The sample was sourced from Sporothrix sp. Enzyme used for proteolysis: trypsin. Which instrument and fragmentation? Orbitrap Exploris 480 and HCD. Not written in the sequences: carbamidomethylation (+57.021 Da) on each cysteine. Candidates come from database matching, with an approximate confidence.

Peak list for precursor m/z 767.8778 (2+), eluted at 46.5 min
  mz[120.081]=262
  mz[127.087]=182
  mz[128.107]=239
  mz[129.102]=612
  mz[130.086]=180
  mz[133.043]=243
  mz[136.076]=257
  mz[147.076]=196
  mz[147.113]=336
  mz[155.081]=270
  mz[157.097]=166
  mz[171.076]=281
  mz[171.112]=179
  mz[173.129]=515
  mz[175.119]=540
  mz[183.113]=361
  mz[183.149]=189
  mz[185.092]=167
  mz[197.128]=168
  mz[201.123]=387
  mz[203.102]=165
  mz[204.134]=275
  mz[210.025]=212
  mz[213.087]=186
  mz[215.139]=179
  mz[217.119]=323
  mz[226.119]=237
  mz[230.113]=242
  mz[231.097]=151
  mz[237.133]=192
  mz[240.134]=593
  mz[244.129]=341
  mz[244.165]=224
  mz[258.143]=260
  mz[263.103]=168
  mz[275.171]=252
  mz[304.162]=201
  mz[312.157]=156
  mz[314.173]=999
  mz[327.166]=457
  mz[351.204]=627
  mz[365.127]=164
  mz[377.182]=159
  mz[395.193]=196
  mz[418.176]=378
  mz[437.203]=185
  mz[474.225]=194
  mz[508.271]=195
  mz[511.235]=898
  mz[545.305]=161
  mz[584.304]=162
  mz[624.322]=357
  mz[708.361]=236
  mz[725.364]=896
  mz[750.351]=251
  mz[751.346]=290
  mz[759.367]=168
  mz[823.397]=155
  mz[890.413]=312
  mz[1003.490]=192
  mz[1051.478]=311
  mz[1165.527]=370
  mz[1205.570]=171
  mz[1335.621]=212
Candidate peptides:
1) VTETTIEEEELNK: very likely, 90%
PTMs: none
Elemental formula: C64H107N15O28
Bonds covered: 5 of 12
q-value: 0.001
Observed mass: 1533.741 Da
Residues the ladder does not order: V1-T2, E7-N12
Peaks accounted for:
m/z 129.102: y1-H2O
m/z 130.086: y1-NH3
m/z 147.113: y1
m/z 173.129: a2
m/z 183.113: b2-H2O
m/z 201.123: b2
m/z 244.129: y2-NH3
m/z 312.157: b3-H2O
m/z 437.203: y7-NH3++
m/z 759.367: parent-NH3++
m/z 890.413: y7
m/z 1003.490: y8
m/z 1205.570: y10